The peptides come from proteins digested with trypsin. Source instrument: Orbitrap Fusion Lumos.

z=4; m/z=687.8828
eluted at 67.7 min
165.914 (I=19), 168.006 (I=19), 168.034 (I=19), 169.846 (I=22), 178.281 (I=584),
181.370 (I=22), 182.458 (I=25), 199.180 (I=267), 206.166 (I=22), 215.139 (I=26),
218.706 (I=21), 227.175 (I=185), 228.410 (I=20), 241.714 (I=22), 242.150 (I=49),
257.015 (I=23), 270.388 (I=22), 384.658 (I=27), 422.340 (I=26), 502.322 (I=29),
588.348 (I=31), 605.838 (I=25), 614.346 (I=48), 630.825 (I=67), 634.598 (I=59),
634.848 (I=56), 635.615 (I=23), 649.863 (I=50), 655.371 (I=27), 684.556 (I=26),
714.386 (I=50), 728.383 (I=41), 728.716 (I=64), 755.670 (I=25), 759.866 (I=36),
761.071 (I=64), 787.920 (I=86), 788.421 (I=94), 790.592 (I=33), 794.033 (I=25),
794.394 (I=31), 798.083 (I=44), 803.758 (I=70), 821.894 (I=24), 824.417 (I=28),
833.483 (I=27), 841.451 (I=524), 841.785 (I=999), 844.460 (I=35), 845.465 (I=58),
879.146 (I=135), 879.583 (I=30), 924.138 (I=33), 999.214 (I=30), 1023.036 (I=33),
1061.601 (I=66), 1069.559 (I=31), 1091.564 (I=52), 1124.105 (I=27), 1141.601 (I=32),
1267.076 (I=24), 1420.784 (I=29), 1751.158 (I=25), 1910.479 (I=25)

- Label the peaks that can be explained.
  841.79: y21^3+i; 841.45: y21^3; 199.18: a2; 227.18: b2; 879.15: y22^3; 788.42: y13^2+i; 787.92: y13^2; 803.76: y20^3; 1061.60: b9; 761.07: y19^3; 1091.56: y18^2; 714.39: y12^2; 649.86: y11^2; 614.35: y10^2; 844.46: y14^2; 1023.04: y17^2; 502.32: y4; 1124.11: b19^2

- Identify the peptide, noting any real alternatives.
  LLLQVHDELIFEAPKEEIEILEK, 0.99

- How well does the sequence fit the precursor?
  Against the calculated m/z of 687.8822, the error is +0.9 ppm.